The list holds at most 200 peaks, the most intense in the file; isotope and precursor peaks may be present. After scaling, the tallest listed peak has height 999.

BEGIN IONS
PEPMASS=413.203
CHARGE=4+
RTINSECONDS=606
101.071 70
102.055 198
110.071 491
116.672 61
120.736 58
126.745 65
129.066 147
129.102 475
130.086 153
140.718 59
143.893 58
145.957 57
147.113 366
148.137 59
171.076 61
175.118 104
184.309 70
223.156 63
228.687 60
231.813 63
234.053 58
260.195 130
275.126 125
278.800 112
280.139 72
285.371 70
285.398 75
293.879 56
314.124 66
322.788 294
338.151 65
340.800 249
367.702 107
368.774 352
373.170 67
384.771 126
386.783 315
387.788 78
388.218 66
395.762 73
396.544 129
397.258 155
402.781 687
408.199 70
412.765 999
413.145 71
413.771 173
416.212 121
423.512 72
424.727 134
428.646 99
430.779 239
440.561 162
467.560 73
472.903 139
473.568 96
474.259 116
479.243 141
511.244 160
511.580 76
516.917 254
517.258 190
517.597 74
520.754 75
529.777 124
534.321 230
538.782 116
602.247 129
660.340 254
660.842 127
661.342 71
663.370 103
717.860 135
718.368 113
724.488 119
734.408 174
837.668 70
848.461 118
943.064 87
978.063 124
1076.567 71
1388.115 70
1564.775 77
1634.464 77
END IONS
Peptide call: TNN(+0.98)DKEVNAEHHIK
Match probability: 80%
Alternatives: TN(+0.98)NDKEVNAEHHIK (confidence 15%)
Taxon: Homo sapiens; Measured neutral mass: 1648.783 Da
Labelled peaks under the best match: immonium E (102.055); immonium H (110.071); y1-H2O (129.102); y1-NH3 (130.086); y1 (147.113); y2 (260.195); int AEH (338.151); y6++ (367.702); y3 (397.258); y7-NH3++ (416.212); y7++ (424.727); y11+++ (440.561); y8++ (474.259); y13+++ (516.917); int EHHI (517.258); y9-H2O++ (529.777); y4 (534.321); y9++ (538.782); y11++ (660.340); y11++ iso1 (660.842); y11++ iso2 (661.342); y5 (663.370); y12++ (717.860); y12++ iso1 (718.368); y6 (734.408); y9 (1076.567)

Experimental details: The sample was prepared from Homo sapiens. Proteolytic enzyme: trypsin. The technique used to fragment the peptides was HCD.